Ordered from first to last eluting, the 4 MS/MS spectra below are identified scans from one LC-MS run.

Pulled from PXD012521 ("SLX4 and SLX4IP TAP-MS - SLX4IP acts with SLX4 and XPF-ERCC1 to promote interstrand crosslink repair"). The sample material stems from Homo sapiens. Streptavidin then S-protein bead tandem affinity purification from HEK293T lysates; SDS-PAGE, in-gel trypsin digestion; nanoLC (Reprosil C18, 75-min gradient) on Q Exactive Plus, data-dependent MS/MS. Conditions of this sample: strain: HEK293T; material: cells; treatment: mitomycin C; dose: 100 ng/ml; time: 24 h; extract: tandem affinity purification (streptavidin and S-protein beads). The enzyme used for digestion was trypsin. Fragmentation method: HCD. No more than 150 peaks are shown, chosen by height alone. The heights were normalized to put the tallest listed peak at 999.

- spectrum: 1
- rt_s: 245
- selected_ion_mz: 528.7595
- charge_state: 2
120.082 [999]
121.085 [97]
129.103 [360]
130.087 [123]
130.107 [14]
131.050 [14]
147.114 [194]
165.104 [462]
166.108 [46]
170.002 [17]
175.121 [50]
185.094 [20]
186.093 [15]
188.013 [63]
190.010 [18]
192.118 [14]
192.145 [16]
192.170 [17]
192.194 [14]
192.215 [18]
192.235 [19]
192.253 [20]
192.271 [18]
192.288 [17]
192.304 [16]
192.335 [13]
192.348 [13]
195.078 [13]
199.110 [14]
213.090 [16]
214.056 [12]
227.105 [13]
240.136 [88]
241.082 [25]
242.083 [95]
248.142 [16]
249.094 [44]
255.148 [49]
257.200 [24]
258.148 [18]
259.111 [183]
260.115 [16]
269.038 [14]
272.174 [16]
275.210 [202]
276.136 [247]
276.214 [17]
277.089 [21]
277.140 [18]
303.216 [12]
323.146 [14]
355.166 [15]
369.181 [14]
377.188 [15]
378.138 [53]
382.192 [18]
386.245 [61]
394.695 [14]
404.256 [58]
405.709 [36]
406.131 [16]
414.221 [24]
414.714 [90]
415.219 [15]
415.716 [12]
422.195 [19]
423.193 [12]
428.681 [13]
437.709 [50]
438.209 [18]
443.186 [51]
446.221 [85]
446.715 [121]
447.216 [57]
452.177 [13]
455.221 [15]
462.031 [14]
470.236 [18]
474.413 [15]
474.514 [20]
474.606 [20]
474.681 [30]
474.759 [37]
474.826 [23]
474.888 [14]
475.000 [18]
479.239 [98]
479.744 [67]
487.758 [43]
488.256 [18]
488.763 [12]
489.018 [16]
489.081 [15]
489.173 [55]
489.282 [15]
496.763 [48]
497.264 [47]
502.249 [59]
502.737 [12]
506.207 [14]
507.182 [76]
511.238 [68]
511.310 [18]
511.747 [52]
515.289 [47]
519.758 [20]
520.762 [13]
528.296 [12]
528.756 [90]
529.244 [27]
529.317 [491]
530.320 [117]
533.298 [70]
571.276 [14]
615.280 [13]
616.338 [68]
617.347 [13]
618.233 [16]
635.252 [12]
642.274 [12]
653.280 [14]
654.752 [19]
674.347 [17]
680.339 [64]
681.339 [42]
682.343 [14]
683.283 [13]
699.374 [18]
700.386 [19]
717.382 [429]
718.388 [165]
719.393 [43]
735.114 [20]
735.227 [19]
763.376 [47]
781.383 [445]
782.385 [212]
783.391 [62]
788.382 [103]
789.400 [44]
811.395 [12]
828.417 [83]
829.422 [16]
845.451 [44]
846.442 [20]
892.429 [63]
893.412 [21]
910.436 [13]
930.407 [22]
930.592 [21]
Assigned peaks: immonium F (120.082) | y6 (781.383) | y6-CH4SO (717.382) | y1-H2O (129.103) | b2 (276.136) | y6 iso1 (782.385) | y2 (275.210) | y1 (147.114) | b2-NH3 (259.111) | y6-CH4SO iso1 (718.388) | y1-NH3 (130.087) | y7-NH3++ (446.715) | immonium F iso1 (121.085) | parent++ (528.756) | y7-H2O++ (446.221) | int(TM[Oxidation]EE) (507.182) | y4 (533.298) | y5-CH4SO (616.338) | y5 (680.339) | y6 iso2 (783.391) | y3-H2O (386.245) | y3 (404.256) | y7-NH3++ iso1 (447.216) | int(TM[Oxidation]E) (378.138) | parent-CH4SO++ (496.763) | y6-H2O (763.376) | y4-H2O (515.289) | parent-CH4SO++ iso1 (497.264) | int(TM[Oxidation]) (249.094) | y6-CH4SO iso2 (719.393) | y5 iso1 (681.339) | y2-H2O (257.200) | int(M[Oxidation]E) (277.089) | parent-H2O++ (519.758) | y4-H2O++ (258.148) | b2 iso1 (277.140) | y6-H2O++ (382.192) | y2 iso1 (276.214) | b2-NH3 iso1 (260.115) | a2 (248.142) | int(M[Oxidation]EE) (406.131) | y7++ (455.221) | b3 (377.188) | y5 iso2 (682.343) | b4-H2O (506.207) | y1-H2O iso1 (130.107) | b5-H2O (635.252)
ID: FQTM[Oxidation]EEKK
ID confidence: 99%
Cleavages seen: 7 of 7 | Taxon: Homo sapiens

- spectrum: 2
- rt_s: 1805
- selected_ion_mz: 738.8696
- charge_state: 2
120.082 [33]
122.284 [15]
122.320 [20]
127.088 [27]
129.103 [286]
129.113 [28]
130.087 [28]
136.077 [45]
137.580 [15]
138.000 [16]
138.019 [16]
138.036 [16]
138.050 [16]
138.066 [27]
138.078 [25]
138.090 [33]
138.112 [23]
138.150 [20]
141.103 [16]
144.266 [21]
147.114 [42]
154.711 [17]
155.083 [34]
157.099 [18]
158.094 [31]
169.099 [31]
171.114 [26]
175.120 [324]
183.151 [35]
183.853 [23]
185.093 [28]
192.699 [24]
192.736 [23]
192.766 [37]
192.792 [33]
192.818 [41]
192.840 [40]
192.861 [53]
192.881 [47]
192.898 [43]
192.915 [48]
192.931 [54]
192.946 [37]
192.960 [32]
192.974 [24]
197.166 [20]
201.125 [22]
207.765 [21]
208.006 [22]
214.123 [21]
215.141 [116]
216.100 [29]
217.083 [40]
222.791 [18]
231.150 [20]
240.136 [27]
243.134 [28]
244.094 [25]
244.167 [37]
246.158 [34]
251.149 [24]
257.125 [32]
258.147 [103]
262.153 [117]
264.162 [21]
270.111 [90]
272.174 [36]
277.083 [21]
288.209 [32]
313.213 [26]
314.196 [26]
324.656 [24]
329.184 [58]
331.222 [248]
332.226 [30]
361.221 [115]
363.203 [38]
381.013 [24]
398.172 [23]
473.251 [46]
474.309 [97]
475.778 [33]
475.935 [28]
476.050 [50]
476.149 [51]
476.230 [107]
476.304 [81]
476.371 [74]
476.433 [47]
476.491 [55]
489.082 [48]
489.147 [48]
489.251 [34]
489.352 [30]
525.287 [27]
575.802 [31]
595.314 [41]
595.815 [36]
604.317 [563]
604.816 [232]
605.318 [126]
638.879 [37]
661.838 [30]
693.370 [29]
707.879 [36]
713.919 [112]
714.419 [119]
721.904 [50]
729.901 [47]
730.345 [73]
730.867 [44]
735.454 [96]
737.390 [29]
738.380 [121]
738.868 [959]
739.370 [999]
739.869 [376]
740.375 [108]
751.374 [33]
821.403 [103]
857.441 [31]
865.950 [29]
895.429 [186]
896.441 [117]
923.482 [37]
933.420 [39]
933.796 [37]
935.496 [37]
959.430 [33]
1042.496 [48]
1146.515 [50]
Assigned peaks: parent++ iso1 (739.370) | parent++ (738.868) | y11++ (604.317) | parent++ iso2 (739.869) | y1 (175.120) | y2 (331.222) | y11++ iso1 (604.816) | y11++ iso2 (605.318) | parent++ iso3 (740.375) | y7-NH3 (821.403) | b3 (270.111) | int(QLS) (329.184) | b12 (1146.515) | y11-H2O++ (595.314) | y11-H2O++ iso1 (595.815) | b2 (155.083) | immonium F (120.082) | int(GAQ) (257.125) | y10++ (575.802) | y1-NH3 (158.094) | y2 iso1 (332.226) | a2 (127.088) | y2-NH3 (314.196) | y2-H2O (313.213) | int(DGA) (244.094) | b5 (398.172)
ID: GPDGAQLSSAFDRR
ID confidence: 99%
Cleavages seen: 6 of 13 | Taxon: Homo sapiens

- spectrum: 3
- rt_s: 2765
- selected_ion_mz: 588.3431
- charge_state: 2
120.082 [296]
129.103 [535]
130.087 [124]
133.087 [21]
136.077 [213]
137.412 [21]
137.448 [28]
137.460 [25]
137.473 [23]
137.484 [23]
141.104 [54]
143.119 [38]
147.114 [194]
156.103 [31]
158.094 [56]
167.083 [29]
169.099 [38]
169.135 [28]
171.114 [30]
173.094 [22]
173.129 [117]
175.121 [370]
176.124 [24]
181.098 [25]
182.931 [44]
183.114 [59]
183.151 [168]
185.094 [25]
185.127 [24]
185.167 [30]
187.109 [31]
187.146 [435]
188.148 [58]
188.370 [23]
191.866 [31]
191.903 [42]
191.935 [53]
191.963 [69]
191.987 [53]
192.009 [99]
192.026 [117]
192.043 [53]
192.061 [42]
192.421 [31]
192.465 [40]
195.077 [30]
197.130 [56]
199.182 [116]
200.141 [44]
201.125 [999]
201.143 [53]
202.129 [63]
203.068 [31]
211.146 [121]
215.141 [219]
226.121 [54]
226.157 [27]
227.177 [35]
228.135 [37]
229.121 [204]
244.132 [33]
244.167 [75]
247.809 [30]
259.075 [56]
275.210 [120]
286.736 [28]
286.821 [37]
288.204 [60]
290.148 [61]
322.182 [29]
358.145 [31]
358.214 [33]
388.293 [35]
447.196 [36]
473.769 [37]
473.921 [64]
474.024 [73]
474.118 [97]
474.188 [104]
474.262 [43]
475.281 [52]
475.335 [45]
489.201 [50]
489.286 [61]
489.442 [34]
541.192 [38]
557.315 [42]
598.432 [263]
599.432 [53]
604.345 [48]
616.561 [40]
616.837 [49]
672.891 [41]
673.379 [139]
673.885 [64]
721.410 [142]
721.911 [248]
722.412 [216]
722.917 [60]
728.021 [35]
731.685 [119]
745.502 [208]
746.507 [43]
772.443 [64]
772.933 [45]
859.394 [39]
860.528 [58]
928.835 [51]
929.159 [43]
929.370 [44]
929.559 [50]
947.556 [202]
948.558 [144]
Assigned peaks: a2 (201.125) | y1-H2O (129.103) | immonium F (120.082) | y5 (598.432) | y6 (745.502) | b2 (229.121) | y8 (947.556) | y1 (147.114) | y8 iso1 (948.558) | y1-NH3 (130.087) | y2 (275.210) | a2 iso1 (202.129) | y7 (860.528) | y5 iso1 (599.432) | y8-H2O (929.559) | y6 iso1 (746.507) | y3 (388.293) | int(FPL) (358.214)
ID: DLSDFPLIKK
ID confidence: 99%
Cleavages seen: 7 of 9 | Taxon: Homo sapiens

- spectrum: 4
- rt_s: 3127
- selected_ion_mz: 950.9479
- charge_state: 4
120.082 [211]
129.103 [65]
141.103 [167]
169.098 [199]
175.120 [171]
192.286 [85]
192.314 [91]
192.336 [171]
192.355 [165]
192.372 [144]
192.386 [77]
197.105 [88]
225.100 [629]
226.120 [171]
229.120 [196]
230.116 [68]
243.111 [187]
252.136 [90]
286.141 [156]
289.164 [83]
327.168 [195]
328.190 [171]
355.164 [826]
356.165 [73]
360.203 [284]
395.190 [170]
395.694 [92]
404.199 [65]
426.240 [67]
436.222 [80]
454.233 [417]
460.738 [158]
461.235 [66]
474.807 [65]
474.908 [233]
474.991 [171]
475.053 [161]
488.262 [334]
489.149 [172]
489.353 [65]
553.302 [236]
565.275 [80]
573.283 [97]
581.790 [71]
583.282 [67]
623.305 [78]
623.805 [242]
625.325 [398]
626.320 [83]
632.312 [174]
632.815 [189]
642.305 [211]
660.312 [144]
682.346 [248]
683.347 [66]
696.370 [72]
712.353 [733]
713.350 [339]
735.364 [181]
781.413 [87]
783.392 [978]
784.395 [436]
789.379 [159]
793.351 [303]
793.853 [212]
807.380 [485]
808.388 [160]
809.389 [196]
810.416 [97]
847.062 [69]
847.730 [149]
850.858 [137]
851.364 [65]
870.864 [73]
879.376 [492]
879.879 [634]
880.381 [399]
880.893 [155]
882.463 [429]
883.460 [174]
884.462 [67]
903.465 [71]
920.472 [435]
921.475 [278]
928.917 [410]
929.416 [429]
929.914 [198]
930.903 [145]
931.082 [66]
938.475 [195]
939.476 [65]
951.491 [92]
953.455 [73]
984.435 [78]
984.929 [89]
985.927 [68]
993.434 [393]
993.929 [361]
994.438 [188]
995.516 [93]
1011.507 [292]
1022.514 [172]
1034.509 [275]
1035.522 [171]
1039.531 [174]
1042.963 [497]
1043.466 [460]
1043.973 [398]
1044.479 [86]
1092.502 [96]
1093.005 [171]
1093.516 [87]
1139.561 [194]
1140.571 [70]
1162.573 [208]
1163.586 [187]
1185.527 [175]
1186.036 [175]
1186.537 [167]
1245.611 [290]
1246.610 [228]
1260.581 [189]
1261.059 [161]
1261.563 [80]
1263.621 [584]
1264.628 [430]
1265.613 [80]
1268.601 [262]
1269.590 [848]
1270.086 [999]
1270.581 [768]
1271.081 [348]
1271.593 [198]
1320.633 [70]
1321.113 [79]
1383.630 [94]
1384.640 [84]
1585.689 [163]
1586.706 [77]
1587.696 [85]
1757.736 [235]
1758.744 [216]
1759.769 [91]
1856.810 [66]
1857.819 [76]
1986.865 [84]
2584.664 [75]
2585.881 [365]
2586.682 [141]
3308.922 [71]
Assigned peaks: y24++ iso1 (1270.086) | y7 (783.392) | y24++ (1269.590) | int(PAGE) (355.164) | y24++ iso2 (1270.581) | y6 (712.353) | y16++ iso1 (879.879) | b2 (225.100) | b12 (1263.621) | y19++ (1042.963) | y16++ (879.376) | b8 (807.380) | y19++ iso1 (1043.466) | y7 iso1 (784.395) | b9 (920.472) | b12 iso1 (1264.628) | y8 (882.463) | y17++ iso1 (929.416) | int(PAGEV) (454.233) | y17++ (928.917) | y16++ iso2 (880.381) | y19++ iso2 (1043.973) | y5 (625.325) | y18++ (993.434) | y18++ iso1 (993.929) | y24++ iso3 (1271.081) | y6 iso1 (713.350) | y4 (488.262) | y14++ (793.351) | y9 (1011.507) | b12-H2O (1245.611) | y3 (360.203) | b9 iso1 (921.475) | b10 (1034.509) | y11 (1268.601) | b12-NH3++ (623.805) | int(PAGEVV) (553.302) | y16 (1757.736) | b12-H2O iso1 (1246.610) | y16 iso1 (1758.744) | y14++ iso1 (793.853) | immonium F (120.082) | b7-H2O (642.305) | b11 (1162.573) | int(PA) (169.098) | y17++ iso2 (929.914) | b16++ (809.389) | int(EV) (229.120) | int(QTP) (327.168) | y10 (1139.561) | y24-H2O++ (1260.581) | b12++ iso1 (632.815) | y18++ iso2 (994.438) | b11 iso1 (1163.586) | int(NQ) (243.111) | y22++ iso1 (1186.036) | y22++ (1185.527) | b12++ (632.312) | y8 iso1 (883.460) | b20++ (1022.514) | y1 (175.120) | int(EVV) (328.190) | int(PAG) (226.120) | y20++ iso1 (1093.005) | b8-H2O++ (395.190) | int(PA-CO) (141.103) | y22++ iso2 (1186.537) | y14 (1585.689) | y24-NH3++ (1261.059) | b8 iso1 (808.388) | b8-H2O (789.379) | b9++ (460.738) | int(GEV) (286.141) | b7 (660.312) | y15++ (850.858) | b6 (573.283) | y20++ (1092.502) | y12 (1383.630) | b8-H2O++ iso1 (395.694) | int(PPG) (252.136) | y18-H2O++ iso1 (984.929) | a2 (197.105) | y20++ iso2 (1093.516) | y19++ iso3 (1044.479) | y14 iso2 (1587.696) | y12 iso1 (1384.640) | y2 (289.164) | int(PPGPS) (436.222) | y24-NH3++ iso1 (1261.563) | y18-H2O++ (984.435) | b12-H2O++ (623.305) | y14 iso1 (1586.706) | y17 iso1 (1857.819) | int(PAGE) iso1 (356.165) | y16-NH3++ (870.864) | b11++ (581.790) | y10 iso1 (1140.571) | int(QT) (230.116) | y8 iso2 (884.462) | b9++ iso1 (461.235) | y17 (1856.810) | b8++ (404.199) | y15++ iso1 (851.364)
ID: HSPPGPSFLNQTPAGEVVEVGDSDDEQEVASHQANR
ID confidence: 99%
Cleavages seen: 28 of 35 | Taxon: Homo sapiens